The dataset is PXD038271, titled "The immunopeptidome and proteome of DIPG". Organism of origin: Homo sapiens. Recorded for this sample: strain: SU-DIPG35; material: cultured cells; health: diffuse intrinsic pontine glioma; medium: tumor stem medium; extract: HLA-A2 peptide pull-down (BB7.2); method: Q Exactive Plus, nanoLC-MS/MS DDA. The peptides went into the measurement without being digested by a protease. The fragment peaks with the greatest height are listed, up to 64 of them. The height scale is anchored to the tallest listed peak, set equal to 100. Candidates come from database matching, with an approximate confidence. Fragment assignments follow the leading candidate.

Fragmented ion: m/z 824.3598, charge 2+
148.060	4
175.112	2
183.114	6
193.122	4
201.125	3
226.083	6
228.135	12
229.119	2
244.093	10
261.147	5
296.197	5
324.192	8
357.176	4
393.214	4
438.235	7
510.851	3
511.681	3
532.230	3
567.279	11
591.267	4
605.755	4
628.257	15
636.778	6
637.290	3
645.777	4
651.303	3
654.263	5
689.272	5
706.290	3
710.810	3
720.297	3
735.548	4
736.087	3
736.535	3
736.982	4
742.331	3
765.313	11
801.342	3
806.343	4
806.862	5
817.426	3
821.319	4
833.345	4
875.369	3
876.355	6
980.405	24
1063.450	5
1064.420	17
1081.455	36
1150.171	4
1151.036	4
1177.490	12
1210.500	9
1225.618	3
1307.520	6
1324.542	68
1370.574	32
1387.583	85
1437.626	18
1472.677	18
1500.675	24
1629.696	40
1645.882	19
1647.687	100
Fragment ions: {"148.060": "y1", "183.114": "a2", "201.125": "DL-CO internal", "226.083": "NE-H2O internal", "228.135": "IN internal", "229.119": "DL internal", "244.093": "NE internal", "261.147": "y2", "296.197": "a3", "324.192": "b3", "357.176": "INE internal", "438.235": "b4", "532.230": "y9-H2O²⁺", "567.279": "b5", "605.755": "y10²⁺", "628.257": "y5", "636.778": "b11²⁺", "651.303": "b6-NH3", "654.263": "y11-NH3²⁺", "710.810": "y12-NH3²⁺", "742.331": "b13-NH3²⁺", "765.313": "y6", "875.369": "y7-H2O", "876.355": "y7-NH3", "980.405": "y8", "1063.450": "y9-H2O", "1064.420": "y9-NH3", "1081.455": "y9", "1210.500": "y10", "1307.520": "y11-NH3", "1324.542": "y11", "1370.574": "b12-NH3", "1387.583": "b12", "1437.626": "y12", "1472.677": "a13", "1500.675": "b13"}
Peptide call: [Gln->pyro-Glu]-QVINETSQHHDDLE (99%)
Theoretical neutral mass: 1646.7172 Da; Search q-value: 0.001; Source protein: Vimentin (VIM, P08670); Location: 453-466; Organism: Homo sapiens; Order not shown by the fragments: Q1-V2, S7-Q8, H10-D11